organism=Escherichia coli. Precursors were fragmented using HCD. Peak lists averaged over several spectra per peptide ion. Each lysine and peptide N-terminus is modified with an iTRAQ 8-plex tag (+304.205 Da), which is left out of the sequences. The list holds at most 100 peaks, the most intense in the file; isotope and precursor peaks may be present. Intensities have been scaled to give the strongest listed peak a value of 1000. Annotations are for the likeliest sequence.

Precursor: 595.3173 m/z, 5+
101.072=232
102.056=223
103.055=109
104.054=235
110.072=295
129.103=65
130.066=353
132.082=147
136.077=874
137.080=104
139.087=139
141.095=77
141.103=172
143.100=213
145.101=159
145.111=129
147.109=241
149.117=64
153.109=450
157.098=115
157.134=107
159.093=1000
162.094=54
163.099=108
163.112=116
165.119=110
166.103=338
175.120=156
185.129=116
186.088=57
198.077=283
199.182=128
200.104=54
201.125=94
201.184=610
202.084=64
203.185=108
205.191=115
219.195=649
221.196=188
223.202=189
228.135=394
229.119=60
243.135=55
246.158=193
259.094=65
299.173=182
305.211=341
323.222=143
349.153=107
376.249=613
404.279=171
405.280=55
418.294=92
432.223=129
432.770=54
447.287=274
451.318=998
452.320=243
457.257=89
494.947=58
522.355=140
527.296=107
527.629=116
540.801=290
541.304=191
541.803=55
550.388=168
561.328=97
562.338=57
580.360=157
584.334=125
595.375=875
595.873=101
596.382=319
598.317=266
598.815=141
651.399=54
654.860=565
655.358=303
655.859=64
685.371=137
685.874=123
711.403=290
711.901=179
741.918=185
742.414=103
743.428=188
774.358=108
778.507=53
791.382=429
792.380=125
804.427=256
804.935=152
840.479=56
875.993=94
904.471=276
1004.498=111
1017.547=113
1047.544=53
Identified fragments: y(1) at 175.120 | y(2) at 246.158 | y(4) at 432.223 | y(5)(2+) at 432.770 | y(7)(2+) at 540.801 | y(8)(2+) at 598.317 | y(9)(2+) at 654.860 | y(10)(2+) at 711.403 | y(11)(2+) at 804.427 | b(1) at 376.249 | b(2) at 447.287 | b(3) at 561.328 | b(5) at 791.382 | b(6) at 904.471 | b(7) at 1017.547 | b(5)-NH3 at 774.358 | internal-NSF at 349.153 | immonium E at 102.056 | immonium W at 159.093 | intact tag at 305.211 | y(7)(2+)+i at 541.304 | y(7)(2+)+2i at 541.803 | b(3)+i at 562.338 | y(8)(2+)+i at 598.815 | y(9)(2+)+i at 655.358 | y(9)(2+)+2i at 655.859 | y(10)(2+)+i at 711.901 | b(5)+i at 792.380 | y(11)(2+)+i at 804.935
Top hit: AANDDLLNSFWLLDSEKGEAR
Reliability: very high
Runners-up: -
Formula: C117[13C]14H206N34[15N]2O42 | Theoretical neutral mass: 2971.5501 Da | Bond coverage: 15 of 20 | From protein: Autonomous glycyl radical cofactor (grcA, P68066)